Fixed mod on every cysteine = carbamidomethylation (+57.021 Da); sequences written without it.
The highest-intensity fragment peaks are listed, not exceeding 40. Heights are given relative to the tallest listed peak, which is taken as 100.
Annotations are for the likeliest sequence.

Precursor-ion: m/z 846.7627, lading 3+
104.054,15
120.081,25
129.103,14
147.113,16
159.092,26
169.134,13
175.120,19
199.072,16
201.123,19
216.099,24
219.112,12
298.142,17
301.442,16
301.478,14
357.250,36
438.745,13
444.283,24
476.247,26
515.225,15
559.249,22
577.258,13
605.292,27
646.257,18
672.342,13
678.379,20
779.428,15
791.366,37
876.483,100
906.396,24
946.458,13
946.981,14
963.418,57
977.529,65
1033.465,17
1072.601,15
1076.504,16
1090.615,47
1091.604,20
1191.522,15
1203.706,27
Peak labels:
* 104.054 = M immonium
* 120.081 = F immonium
* 129.103 = y1-H2O
* 147.113 = y1
* 199.072 = b2-H2O
* 216.099 = SQ internal
* 298.142 = b3-H2O
* 357.250 = y3
* 438.745 = y8^2
* 444.283 = y4
* 559.249 = b5-H2O
* 577.258 = b5
* 672.342 = b6-H2O
* 678.379 = y6
* 779.428 = y7
* 876.483 = y8
* 977.529 = y9
* 1072.601 = y10-H2O
* 1090.615 = y10
* 1203.706 = y11
Rank 1: ESVNFLGSQQNMLLTPTSFSPLK
Estimated probability: 90%
Modified residues: none
Monoisotopic mass: 2537.2836 Da
Mass error: -6.8 ppm
Matched intensity: 56%
Bonds covered: 10 of 22

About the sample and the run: Material from Sus scrofa domesticus was analysed. Proteins were subjected to digestion with trypsin. Measured on Q Exactive HF (HCD).